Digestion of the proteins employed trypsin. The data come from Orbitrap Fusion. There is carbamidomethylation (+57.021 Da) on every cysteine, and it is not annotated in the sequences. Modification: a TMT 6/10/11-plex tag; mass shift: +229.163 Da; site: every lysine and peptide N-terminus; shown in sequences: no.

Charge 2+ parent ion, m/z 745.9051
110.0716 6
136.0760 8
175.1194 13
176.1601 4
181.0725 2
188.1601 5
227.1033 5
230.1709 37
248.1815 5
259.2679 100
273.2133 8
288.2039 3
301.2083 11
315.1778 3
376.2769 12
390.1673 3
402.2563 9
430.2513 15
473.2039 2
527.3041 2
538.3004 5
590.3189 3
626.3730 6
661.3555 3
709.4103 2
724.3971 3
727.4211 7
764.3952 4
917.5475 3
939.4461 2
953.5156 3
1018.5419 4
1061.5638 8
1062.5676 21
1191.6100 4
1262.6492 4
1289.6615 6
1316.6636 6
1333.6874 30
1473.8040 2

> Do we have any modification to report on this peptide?
No, none to report.

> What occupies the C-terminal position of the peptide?
Arginine (R)

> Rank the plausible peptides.
AEPVTPEYTVR
Conf.: firm
Other possibilities: n/a

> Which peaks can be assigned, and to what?
230.17	intact tag
430.25	b2
175.12	y1
301.21	b1
402.26	a2
273.21	a1
136.08	Imm-Y
1061.56	y9
727.42	b5
626.37	b4
538.30	y4
764.40	y6
953.52	b7
390.17	int(PEY)
709.41	b5-H2O
527.30	b3

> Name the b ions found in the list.
b1, b2, b3, b4, b5 and b7.

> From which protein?
Ribosome protection protein VmlR (vmlR, P39115), residues 268 to 278.

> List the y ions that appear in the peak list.
y1, y4, y6 and y9.

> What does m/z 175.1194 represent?
m/z 175.1194 is identified as y1, representing the last residue (R), charge 1+.